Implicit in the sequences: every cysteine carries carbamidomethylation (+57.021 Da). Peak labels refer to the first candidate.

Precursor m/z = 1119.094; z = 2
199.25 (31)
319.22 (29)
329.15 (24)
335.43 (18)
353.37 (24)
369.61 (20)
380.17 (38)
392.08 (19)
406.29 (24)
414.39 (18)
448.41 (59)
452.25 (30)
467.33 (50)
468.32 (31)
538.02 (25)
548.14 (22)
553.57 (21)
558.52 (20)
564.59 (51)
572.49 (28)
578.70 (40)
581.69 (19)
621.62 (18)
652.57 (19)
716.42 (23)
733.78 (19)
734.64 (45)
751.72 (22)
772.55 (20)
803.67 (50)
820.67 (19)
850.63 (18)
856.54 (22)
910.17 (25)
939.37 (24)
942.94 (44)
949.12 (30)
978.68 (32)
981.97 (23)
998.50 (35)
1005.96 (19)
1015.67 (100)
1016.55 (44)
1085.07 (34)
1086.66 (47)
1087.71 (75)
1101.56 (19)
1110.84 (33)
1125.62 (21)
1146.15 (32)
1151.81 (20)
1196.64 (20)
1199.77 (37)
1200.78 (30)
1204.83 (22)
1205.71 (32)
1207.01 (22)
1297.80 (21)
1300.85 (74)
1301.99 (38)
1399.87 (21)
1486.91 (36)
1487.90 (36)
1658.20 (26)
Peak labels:
m/z 319.22: y3
m/z 448.41: y4
m/z 803.67: y8
m/z 1015.67: y10
m/z 1086.66: y11
m/z 1199.77: y12
m/z 1300.85: y13
m/z 1399.87: y14
m/z 1486.91: y15
m/z 1005.96: y22²⁺
m/z 751.72: b9
m/z 1151.81: b13
m/z 820.67: b10-H2O
m/z 1204.83: b14-H2O
m/z 1016.55: y10 13C
m/z 1200.78: y12 13C
m/z 1301.99: y13 13C
m/z 1487.90: y15 13C
Plausible peptides:
- LNGGPAAGISVTLAPDGNAIETAK, probability 0.90
Chemical formula: C96H161N27O34
Monoisotopic mass: 2236.1699 Da
Bonds covered: 10 of 23
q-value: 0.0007
Stretches of unproven order: L1-N2, G3-I9, P15-D16, G17-I20, T22-K24

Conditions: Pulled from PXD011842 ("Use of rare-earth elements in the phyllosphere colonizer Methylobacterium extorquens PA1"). Origin (species): Methylorubrum extorquens PA1. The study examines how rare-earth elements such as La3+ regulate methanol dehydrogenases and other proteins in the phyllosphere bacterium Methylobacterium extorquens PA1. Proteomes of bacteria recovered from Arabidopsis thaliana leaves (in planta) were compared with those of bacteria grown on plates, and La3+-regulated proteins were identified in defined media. The sample: strain: PA1; material: bacterial cells. Enzymatic digestion was performed using trypsin. Peptides were fragmented with HCD and the spectra were recorded on Orbitrap Fusion. The fragment scans are low resolution (about ±0.5 m/z).